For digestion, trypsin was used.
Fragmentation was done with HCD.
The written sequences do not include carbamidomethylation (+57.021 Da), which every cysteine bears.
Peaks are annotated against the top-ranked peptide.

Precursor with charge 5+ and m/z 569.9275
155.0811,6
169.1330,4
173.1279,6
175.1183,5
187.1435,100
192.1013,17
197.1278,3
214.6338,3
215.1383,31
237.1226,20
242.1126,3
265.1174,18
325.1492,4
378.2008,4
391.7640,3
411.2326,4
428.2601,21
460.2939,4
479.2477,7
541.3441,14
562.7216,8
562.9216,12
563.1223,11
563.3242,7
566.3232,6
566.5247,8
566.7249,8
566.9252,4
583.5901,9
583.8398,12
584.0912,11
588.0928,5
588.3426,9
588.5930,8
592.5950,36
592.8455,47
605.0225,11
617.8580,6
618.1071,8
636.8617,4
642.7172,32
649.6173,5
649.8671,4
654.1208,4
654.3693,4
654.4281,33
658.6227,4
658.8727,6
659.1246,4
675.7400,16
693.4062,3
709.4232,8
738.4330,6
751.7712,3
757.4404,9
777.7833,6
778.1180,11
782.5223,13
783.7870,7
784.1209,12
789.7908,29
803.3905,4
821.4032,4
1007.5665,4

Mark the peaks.
175.1183 is y1, 428.2601 is y4, 214.6338 is y4^2, 541.3441 is y5, 654.4281 is y6, 782.5223 is y7, 391.7640 is y7^2, 460.2939 is y8^2, 605.0225 is y15^3, 642.7172 is y16^3, 675.7400 is y17^3, 709.4232 is y18^3, 738.4330 is y19^3, 757.4404 is y20^3, 789.7908 is y21^3, 215.1383 is b2, 378.2008 is b3, 479.2477 is b4, 821.4032 is b8, 411.2326 is y4-17, 197.1278 is b2-18, 803.3905 is b8-18, 187.1435 is a2, 566.3232 is parent-18^5, 566.5247 is parent-17^5, 155.0811 is internal PG, 237.1226 is internal YT-28, 242.1126 is internal PGS, 265.1174 is internal YT, 566.7249 is parent-17^5 M+1, 566.9252 is parent-17^5 M+2

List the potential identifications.
  TIYTPGSTVLYRIFTVNHKLLPVGR, probability 99%